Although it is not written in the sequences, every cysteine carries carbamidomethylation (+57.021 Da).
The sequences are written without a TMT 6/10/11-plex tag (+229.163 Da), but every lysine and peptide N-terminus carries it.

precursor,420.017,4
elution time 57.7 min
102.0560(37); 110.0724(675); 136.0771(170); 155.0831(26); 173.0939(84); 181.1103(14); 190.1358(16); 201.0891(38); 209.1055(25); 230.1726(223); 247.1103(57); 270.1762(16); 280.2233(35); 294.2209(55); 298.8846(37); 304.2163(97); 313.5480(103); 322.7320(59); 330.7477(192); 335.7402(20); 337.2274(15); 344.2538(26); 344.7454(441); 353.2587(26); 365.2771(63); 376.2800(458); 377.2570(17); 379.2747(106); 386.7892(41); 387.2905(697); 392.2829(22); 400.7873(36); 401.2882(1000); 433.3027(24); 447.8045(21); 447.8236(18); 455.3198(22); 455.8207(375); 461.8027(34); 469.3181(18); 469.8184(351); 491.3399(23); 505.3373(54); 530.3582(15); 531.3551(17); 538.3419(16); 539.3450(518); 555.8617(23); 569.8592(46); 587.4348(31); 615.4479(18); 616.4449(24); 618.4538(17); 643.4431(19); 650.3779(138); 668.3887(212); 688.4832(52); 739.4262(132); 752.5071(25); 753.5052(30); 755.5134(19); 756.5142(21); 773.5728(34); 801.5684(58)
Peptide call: KTLHAEYK 99%
Mods: only the fixed ones
Molecular formula: C69[13C]12H132N15[15N]3O19
Monoisotopic mass: 1676.0230 Da
Share of listed intensity explained: 68%
Bond coverage: 7 of 7
Neutral mass: 1676.039 Da
Residues the ladder does not order: none
Assigned peaks:
102.06 imm(E)
110.07 imm(H)
136.08 imm(Y)
173.09 AE-CO internal
181.11 HA-CO internal
201.09 AE internal
209.11 HA internal
230.17 cleaved tag
270.18 y2++
294.22 b1++
313.55 b4+++
335.74 b2-H2O++
337.23 b5+++
344.75 b2++
376.28 y1
392.28 b3-H2O++
401.29 b3++
469.82 b4++
505.34 b5++
539.35 y2
569.86 b6++
587.43 b1
650.38 y3-H2O
668.39 y3
688.48 b2
739.43 y4
773.57 a3
801.57 b3

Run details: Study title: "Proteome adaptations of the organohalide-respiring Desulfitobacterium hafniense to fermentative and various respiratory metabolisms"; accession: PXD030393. The analysed material came from Desulfitobacterium hafniense DCB-2. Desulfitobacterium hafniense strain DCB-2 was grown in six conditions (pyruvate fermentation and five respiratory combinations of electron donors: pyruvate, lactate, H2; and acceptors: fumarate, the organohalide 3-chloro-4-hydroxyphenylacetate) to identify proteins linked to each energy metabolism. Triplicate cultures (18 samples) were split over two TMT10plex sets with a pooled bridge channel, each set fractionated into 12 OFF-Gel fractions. Sample conditions: strain: DCB-2; material: cells; extract: OFF-Gel peptide fraction; fraction: 11. Digested with trypsin. Spectra were acquired by HCD fragmentation; the instrument was Orbitrap Fusion Lumos.